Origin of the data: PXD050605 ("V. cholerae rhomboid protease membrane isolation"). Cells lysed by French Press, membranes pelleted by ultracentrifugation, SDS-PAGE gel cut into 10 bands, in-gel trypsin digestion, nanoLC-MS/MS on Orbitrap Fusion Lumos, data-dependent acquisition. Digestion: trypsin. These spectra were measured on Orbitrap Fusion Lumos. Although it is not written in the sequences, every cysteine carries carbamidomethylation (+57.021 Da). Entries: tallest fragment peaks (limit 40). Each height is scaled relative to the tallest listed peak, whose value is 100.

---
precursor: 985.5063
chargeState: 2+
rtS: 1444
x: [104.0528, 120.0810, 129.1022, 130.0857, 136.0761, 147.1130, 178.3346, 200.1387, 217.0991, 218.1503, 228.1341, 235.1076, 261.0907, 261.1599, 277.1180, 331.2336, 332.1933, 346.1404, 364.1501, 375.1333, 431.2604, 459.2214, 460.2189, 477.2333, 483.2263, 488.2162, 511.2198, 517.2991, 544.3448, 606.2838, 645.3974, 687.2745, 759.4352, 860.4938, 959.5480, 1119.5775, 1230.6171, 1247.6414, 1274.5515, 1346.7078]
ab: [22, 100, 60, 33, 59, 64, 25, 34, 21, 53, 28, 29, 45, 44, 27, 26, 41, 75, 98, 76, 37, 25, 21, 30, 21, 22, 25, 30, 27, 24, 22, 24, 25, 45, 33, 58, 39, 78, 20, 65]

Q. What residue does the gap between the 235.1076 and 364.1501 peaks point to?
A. The distance between the peaks is 129.0425, which fits the residue mass of glutamate (E), 129.0426.

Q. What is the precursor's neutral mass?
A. Result 1968.998 Da; calc: (m/z − 1.00728) × 2.

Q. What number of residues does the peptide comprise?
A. It has 17 residues.

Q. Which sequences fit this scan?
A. FSEFLVQCVTNTLVNAK 99%

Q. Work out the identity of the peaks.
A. 120.0810 (Imm-F), 129.1022 (y1-H2O), 130.0857 (y1-NH3), 147.1130 (y1), 200.1387 (y2-H2O), 217.0991 (b2-H2O), 218.1503 (y2), 228.1341 (internal-VQ), 235.1076 (b2), 261.1599 (internal-FL), 277.1180 (internal-EF), 332.1933 (y3), 346.1404 (b3-H2O), 364.1501 (b3), 431.2604 (y4), 477.2333 (internal-SEFL), 483.2263 (a4), 511.2198 (b4), 544.3448 (y5), 645.3974 (y6), 759.4352 (y7), 860.4938 (y8), 959.5480 (y9), 1119.5775 (y10), 1230.6171 (y11-NH3), 1247.6414 (y11), 1346.7078 (y12)

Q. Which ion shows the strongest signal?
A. m/z 120.0810: Imm-F, the immonium ion of phenylalanine.